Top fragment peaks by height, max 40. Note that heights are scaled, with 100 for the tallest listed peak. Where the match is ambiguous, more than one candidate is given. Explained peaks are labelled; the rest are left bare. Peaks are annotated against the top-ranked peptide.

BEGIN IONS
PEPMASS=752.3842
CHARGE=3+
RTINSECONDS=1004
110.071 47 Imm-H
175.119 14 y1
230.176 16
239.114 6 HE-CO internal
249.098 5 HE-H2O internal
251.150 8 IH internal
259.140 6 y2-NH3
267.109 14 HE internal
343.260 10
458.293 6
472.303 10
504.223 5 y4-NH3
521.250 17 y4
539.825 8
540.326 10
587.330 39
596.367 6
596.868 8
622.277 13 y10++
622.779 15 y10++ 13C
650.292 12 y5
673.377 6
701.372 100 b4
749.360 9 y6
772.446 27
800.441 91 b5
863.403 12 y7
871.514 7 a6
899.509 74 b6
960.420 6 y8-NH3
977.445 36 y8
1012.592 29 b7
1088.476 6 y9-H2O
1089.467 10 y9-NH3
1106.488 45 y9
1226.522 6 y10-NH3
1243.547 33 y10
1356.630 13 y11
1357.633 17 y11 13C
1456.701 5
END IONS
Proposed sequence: [+229.1629]-IEDNVVIHENNVENMTR
Assignment confidence: 99%
Alternative assignments: none close
Protein's organism: Escherichia coli | Neutral mass: 2254.131 Da | Residues whose order the peaks leave open: I1-N4, N14-T16

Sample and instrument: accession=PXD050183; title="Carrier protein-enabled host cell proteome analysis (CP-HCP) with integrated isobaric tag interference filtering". The analysed material came from Escherichia coli. Conditions of this sample: strain: DH5-alpha; material: cell lysate digest; medium: LB broth. Digestion: trypsin. Run on Orbitrap Fusion, fragmented with HCD.